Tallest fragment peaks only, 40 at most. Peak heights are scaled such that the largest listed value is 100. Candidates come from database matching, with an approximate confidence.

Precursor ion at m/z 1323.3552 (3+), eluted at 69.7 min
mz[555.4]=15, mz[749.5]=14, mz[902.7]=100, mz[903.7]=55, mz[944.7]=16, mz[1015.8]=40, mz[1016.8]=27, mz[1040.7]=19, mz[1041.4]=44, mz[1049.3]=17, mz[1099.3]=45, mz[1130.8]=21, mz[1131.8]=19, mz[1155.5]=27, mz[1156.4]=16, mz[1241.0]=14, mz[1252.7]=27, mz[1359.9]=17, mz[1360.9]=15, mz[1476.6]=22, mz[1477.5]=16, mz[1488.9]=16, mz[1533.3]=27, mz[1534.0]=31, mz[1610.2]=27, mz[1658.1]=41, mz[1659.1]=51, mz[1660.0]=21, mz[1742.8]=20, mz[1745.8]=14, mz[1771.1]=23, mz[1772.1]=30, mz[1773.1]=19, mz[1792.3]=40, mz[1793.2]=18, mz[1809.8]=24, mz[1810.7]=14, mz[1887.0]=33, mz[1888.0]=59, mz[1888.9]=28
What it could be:
- VLHGAGVDTCAIVPAHCEDPLVIGLQNDDIPHLAVPIR, probability 90%
PTMs: none | Molecular formula: C175H283N49O52S2 | Calculated mass: 3967.0448 Da | Precursor mass error: -0.3 ppm | Matched intensity: 59% | Backbone bonds with an ion: 12 of 37 | Protein match: 1-phosphofructokinase (L860_08820, A0A9X5R0Q5) | Location: 46-83 | Taxon: Cutibacterium granulosum | Precursor neutral mass: 3967.044 Da
Fragment ions:
mz[555.4]=15 "y5", mz[749.5]=14 "b8", mz[902.7]=100 "y8", mz[903.7]=55 "y8 M+1", mz[944.7]=16 "y26+++", mz[1015.8]=40 "y9", mz[1016.8]=27 "y9 M+1", mz[1040.7]=19 "y19++ or y29+++", mz[1041.4]=44 "?", mz[1049.3]=17 "?", mz[1099.3]=45 "b22++", mz[1130.8]=21 "y10", mz[1131.8]=19 "y10 M+1", mz[1155.5]=27 "?", mz[1156.4]=16 "?", mz[1241.0]=14 "?", mz[1252.7]=27 "y36+++", mz[1359.9]=17 "y12", mz[1360.9]=15 "y12 M+1", mz[1476.6]=22 "?", mz[1477.5]=16 "?", mz[1488.9]=16 "?", mz[1533.3]=27 "?", mz[1534.0]=31 "b30++", mz[1610.2]=27 "?", mz[1658.1]=41 "y15", mz[1659.1]=51 "y31-H2O++", mz[1660.0]=21 "?", mz[1742.8]=20 "b34++", mz[1745.8]=14 "?", mz[1771.1]=23 "y16", mz[1772.1]=30 "y16 M+1", mz[1773.1]=19 "?", mz[1792.3]=40 "b35++", mz[1793.2]=18 "?", mz[1809.8]=24 "?", mz[1810.7]=14 "?", mz[1887.0]=33 "?", mz[1888.0]=59 "?", mz[1888.9]=28 "?"

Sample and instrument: The biological source of the sample is Cutibacterium granulosum DSM 20700. Proteins were proteolysed with trypsin. Fragment spectra were generated by CID and measured on Orbitrap Fusion Lumos. Fragment masses are of low resolution, good to about 0.5 m/z.